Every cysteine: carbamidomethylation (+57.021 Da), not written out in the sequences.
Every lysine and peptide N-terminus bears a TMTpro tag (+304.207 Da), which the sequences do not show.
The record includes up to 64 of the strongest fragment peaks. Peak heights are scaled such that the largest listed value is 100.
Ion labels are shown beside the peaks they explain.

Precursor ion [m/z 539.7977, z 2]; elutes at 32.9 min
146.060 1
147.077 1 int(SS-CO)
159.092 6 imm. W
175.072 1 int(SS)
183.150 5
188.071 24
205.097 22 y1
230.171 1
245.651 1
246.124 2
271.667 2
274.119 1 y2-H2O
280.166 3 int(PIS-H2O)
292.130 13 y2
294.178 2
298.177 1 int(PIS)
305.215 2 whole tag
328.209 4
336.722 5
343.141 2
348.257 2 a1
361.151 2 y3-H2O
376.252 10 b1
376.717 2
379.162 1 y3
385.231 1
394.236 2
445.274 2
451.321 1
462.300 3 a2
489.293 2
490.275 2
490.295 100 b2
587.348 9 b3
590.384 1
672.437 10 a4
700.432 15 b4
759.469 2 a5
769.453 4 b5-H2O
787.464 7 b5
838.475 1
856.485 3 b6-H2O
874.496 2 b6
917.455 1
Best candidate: ANPISSW [99%]
Molecular formula: C43[13C]7H76N10[15N]2O14
Monoisotopic mass: 1077.5779 Da
Bonds covered: 6 of 6
Precursor neutral mass: 1077.581 Da

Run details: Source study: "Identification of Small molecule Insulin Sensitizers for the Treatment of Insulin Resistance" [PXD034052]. This one is from Mus musculus. Reduction, alkylation, SP3 cleanup, trypsin/Lys-C digestion, TMTpro-16plex labelling, pooling, basic pH reverse-phase fractionation (24 fractions, 12 analysed), stage-tip desalting, LC-MS/MS on Orbitrap Eclipse. The sample: multiplex: pooled TMTpro-16plex channels of mixed experimental conditions. Proteins were cut into peptides with trypsin. Mass spectrometer Orbitrap Eclipse, fragmentation HCD.